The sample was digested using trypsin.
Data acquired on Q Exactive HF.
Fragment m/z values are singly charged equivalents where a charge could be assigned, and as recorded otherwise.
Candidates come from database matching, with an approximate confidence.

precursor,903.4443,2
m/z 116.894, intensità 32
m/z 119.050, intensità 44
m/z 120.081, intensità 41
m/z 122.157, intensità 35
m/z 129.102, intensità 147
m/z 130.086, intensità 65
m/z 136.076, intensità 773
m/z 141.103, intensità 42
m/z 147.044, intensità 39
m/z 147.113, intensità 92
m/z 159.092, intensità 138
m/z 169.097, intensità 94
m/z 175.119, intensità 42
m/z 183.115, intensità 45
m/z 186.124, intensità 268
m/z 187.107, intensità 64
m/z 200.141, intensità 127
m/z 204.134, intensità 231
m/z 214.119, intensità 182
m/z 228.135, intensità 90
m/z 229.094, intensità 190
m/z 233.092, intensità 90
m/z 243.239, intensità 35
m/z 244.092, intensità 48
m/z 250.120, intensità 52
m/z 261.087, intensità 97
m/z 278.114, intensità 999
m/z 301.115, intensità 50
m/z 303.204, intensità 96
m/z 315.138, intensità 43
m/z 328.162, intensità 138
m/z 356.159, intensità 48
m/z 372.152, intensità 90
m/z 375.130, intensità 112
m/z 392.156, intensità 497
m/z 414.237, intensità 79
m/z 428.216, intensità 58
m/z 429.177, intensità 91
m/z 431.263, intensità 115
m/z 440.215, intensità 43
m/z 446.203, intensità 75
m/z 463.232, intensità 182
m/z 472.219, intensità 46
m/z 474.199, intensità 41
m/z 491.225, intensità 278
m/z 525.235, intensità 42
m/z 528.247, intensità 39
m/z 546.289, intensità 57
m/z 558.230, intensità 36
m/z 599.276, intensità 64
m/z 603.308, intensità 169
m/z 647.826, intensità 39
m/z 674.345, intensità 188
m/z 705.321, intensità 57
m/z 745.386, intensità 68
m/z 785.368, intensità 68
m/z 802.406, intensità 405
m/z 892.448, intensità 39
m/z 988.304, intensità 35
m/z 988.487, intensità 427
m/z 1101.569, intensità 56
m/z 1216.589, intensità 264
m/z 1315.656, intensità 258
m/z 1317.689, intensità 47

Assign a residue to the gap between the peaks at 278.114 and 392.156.
The spacing comes out at 114.042. That corresponds to asparagine (N), residue mass 114.043.

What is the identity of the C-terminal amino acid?
Lysine, written K.

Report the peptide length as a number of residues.
Its length is 17 residues.

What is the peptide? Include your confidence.
- YNNVVDIWGAAGDQVGK - 0.99

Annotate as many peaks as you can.
278.114	b2
136.076	immonium Y
392.156	b3
988.487	y10
802.406	y9
491.225	b4
186.124	y2-H2O
1216.589	y12
1315.656	y13
204.134	y2
229.094	int NN
674.345	y7
214.119	int NV
463.232	a4
603.308	y6
129.102	y1-H2O
328.162	int NNV
159.092	immonium W
200.141	int QV-CO
431.263	y4
375.130	b3-NH3
261.087	b2-NH3
303.204	y3
147.113	y1
228.135	int QV
372.152	int AGDQ
414.237	y4-NH3
745.386	y8
130.086	y1-NH3
187.107	y2-NH3
428.216	int NVVD
705.321	b6
546.289	y5
1101.569	y11
250.120	a2
301.115	int GDQ
244.092	int DQ
472.219	int DIWG
474.199	b4-NH3

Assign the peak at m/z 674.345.
The peak at m/z 674.345 is y7: the last 7 residues (AGDQVGK), charge 1+.

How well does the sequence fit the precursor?
The deviation from the calculated m/z of 903.4445 is -0.2 ppm.

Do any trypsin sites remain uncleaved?
No site was missed.

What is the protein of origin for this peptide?
DNA-directed RNA polymerase subunit beta' (rpoC, Q0K607), residues 685 to 701.